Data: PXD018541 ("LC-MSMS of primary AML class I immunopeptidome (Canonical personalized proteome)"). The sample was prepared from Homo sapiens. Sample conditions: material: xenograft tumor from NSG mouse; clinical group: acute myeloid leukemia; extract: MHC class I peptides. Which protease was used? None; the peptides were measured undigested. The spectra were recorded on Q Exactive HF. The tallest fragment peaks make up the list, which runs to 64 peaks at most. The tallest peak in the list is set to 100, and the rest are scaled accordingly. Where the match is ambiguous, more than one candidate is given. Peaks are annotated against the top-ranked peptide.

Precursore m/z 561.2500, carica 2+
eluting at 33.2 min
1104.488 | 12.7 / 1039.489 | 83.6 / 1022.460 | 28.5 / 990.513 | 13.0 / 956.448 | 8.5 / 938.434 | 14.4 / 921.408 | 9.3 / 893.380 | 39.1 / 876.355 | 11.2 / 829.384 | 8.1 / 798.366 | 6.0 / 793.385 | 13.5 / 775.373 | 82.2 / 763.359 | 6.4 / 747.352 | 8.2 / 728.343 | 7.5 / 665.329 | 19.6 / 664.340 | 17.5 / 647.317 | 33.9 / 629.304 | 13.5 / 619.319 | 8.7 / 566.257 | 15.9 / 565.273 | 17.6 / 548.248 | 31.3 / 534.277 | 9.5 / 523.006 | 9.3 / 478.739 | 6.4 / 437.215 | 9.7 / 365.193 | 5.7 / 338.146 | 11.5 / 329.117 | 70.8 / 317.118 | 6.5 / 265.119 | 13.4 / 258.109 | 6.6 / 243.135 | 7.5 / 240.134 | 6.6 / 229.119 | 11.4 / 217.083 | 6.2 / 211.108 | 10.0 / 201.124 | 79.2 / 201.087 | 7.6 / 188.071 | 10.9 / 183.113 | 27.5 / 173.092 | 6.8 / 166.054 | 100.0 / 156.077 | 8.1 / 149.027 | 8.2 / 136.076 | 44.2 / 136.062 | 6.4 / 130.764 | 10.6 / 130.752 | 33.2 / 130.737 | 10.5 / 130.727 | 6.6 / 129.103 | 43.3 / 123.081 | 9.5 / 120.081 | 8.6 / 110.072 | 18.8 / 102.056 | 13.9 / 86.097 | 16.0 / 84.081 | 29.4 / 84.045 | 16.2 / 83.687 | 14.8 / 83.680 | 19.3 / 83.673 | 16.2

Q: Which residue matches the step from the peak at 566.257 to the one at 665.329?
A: With a residue mass of 99.068, valine (V) matches the gap of 99.072.

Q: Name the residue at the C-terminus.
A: Methionine, M.

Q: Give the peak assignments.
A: 166.054 is y1+ | 329.117 is y2+ | 893.380 is y7+ | 229.119 is b2+ | 566.257 is b5+ | 665.329 is b6+ | 793.385 is b7+ | 956.448 is b8+ | 265.119 is y2-CH4SO+ | 629.304 is y5-CH4SO+ | 829.384 is y7-CH4SO+ | 876.355 is y7-NH3+ | 211.108 is b2-H2O+ | 548.248 is b5-H2O+ | 647.317 is b6-H2O+ | 775.373 is b7-H2O+ | 938.434 is b8-H2O+ | 102.056 is a1+ | 201.124 is a2+ | 173.092 is internal AE-CO | 201.087 is internal AE | 338.146 is internal AEH | 365.193 is internal HVQ | 437.215 is internal VAEH | 84.045 is immonium E-H2O | 110.072 is immonium H | 136.076 is immonium Y

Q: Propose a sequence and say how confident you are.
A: EVAEHVQYM(+15.99)
Probability: 99%

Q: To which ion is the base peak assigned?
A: The ion at m/z 166.054 is y1+, corresponding to the last residue (M), charge 1+.

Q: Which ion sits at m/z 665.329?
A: m/z 665.329: b6+, the first 6 residues (EVAEHV), charge 1+.

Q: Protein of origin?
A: Geminin (GMNN, O75496), residues 143 to 151.